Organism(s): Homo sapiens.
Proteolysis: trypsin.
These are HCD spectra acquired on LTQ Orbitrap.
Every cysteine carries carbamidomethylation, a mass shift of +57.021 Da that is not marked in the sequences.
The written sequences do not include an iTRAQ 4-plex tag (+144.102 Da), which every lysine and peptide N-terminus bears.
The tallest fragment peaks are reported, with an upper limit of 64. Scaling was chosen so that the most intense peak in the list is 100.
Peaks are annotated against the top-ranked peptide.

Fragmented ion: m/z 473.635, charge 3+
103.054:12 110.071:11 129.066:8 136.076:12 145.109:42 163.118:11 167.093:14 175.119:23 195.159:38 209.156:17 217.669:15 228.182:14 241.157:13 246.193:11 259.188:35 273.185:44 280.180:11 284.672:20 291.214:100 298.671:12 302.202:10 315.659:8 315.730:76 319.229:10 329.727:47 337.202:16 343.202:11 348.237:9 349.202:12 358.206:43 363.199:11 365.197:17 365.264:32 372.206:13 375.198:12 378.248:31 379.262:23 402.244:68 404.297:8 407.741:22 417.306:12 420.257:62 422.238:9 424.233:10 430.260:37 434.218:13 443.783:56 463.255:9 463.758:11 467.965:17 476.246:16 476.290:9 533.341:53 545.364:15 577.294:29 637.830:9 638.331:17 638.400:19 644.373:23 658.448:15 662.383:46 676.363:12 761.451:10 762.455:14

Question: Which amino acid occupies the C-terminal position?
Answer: It is lysine (K).

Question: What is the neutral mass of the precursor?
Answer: A neutral mass of 1417.883 Da follows from (m/z − 1.00728) × 3.

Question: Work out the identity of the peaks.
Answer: 291.214 (y1), 420.257 (y2), 533.341 (y3), 662.383 (y4), 761.451 (y5), 417.306 (b1), 209.156 (b1++), 545.364 (b2), 273.185 (b2++), 658.448 (b3), 329.727 (b3++), 379.262 (b4++), 443.783 (b5++), 402.244 (y2-H2O), 644.373 (y4-H2O), 467.965 (precursor-NH3+++), 145.109 (intact tag)

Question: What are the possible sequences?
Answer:
#1 KQLVEIEK [confident]

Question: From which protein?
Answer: Haptoglobin (HP, P00738), residues 228 to 235; number of other genes with the same peptide: 1.